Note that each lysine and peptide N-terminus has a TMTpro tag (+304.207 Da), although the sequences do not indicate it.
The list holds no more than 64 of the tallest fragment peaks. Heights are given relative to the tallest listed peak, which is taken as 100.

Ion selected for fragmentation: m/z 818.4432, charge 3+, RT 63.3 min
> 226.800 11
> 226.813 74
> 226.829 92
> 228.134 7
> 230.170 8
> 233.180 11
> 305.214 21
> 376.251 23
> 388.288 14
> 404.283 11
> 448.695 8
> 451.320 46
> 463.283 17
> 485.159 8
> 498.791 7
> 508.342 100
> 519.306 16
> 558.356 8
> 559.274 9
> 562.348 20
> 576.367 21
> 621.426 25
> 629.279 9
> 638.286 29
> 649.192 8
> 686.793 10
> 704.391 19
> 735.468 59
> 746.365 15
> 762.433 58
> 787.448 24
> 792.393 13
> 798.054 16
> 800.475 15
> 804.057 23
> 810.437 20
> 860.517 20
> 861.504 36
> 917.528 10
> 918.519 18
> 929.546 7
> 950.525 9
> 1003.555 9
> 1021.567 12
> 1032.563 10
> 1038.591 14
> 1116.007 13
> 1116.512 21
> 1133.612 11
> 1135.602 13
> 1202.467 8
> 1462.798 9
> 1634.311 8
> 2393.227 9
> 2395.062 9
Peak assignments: 451.32 y1+ | 508.34 y2+ | 621.43 y3+ | 735.47 y4+ | 376.25 b1+ | 463.28 b2+ | 576.37 b3+ | 762.43 b5+ | 861.50 b6+ | 918.52 b7+ | 1032.56 b8+ | 1133.61 b9+ | 558.36 b3-H2O+ | 305.21 cleaved tag
Peptide: ASIGQ[+0.9840]VGNTDNENINLGK (98%)
Modified residues: deamidation on Q5; Formula: C91[13C]14H175N25[15N]4O37; Mass error: +0.9 ppm; Explained intensity: 40%; Bonds covered: 12 of 17; Source protein: Large ribosomal subunit protein uL2 (rplB, Q6MJ17); Protein positions: 190-207; Taxon: Bdellovibrio bacteriovorus; Observed mass: 2452.308 Da; Stretches of unproven order: G4-Q5, D10-I14

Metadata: Proteins were subjected to digestion with trypsin. The instrument was Orbitrap Fusion Lumos.